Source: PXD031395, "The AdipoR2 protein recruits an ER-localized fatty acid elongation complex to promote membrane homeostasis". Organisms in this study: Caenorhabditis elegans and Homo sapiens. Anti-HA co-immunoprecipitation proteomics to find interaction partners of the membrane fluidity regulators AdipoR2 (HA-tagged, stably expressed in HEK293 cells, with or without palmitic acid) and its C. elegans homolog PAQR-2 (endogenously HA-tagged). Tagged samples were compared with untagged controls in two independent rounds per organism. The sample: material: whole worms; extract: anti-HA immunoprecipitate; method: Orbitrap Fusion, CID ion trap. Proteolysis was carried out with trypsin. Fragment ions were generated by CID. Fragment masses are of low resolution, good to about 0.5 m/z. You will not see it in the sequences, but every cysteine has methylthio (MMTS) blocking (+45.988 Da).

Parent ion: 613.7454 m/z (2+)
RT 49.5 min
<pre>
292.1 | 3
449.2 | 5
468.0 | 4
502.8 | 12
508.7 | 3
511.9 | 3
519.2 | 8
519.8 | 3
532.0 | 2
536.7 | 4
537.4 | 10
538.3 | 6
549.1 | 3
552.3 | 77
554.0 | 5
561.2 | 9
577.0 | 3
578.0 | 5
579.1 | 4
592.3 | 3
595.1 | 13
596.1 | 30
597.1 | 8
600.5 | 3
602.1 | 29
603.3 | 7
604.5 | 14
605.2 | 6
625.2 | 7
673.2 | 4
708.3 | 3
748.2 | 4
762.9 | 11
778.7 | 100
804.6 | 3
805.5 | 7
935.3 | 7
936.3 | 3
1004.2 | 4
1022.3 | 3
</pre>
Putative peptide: MSGECAPNVSVS
Estimated probability: 0.85
Mods: only the fixed ones
Chemical formula: C47H79N13O19S3
Calculated monoisotopic mass: 1225.4777 Da
Share of listed intensity explained: 20%
Organism: Homo sapiens
Precursor neutral mass: 1225.476 Da
Termini: one end was not made by the enzyme
Stretches of unproven order: M1-C5, P7-V9, V11-S12
Fragment matches:
602.1	y6
604.5	p-H2O(2+)
625.2	b6
603.3	y6 M+1
935.3	b9
554.0	b5
1004.2	b10-H2O
673.2	y7
936.3	b9 M+1
1022.3	b10
292.1	y3